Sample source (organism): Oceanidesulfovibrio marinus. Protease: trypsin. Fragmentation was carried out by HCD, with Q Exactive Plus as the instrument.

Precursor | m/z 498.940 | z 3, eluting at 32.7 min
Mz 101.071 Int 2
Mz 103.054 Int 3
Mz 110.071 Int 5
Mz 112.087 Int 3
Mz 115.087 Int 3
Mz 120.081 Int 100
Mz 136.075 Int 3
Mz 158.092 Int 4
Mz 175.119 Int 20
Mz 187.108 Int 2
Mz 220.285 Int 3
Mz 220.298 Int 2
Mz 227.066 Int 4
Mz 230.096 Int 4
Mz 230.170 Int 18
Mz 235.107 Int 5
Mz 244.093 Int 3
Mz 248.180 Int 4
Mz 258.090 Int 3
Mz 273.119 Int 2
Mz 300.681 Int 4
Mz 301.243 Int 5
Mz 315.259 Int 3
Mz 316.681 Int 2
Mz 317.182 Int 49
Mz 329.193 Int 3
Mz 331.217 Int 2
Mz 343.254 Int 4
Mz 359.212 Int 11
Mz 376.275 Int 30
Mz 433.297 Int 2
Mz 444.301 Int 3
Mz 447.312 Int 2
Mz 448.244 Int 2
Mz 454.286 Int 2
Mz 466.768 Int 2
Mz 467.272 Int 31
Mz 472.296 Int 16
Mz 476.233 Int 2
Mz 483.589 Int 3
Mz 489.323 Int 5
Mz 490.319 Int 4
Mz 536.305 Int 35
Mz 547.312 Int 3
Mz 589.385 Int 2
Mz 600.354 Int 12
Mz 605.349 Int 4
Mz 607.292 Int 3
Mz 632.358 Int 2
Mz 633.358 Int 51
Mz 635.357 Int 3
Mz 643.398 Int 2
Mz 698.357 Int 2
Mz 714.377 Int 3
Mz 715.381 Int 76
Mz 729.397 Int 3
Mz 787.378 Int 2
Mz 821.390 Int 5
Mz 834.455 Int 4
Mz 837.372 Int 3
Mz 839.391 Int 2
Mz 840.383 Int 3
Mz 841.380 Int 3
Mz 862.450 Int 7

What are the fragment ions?
376.28 -> y1 +K[TMT6plex], 536.31 -> y2 +C[Carbamidomethyl], 633.36 -> y3 +P, 317.18 -> y3++, 359.21 -> b1 +[TMT6plex]-E, 472.30 -> b2 +L, 600.35 -> b3 +Q, 715.38 -> b4 +D, 862.45 -> b5 +F, 454.29 -> b2-H2O, 698.36 -> b4-NH3, 331.22 -> a1, 444.30 -> a2, 834.46 -> a5, 230.10 -> int(PC[Carbamidomethyl]-CO), 244.09 -> int(QD), 258.09 -> int(PC[Carbamidomethyl]), 101.07 -> imm(Q), 120.08 -> imm(F), 230.17 -> tag ion

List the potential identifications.
[TMT6plex]-ELQDFPC[Carbamidomethyl]K[TMT6plex] - 0.99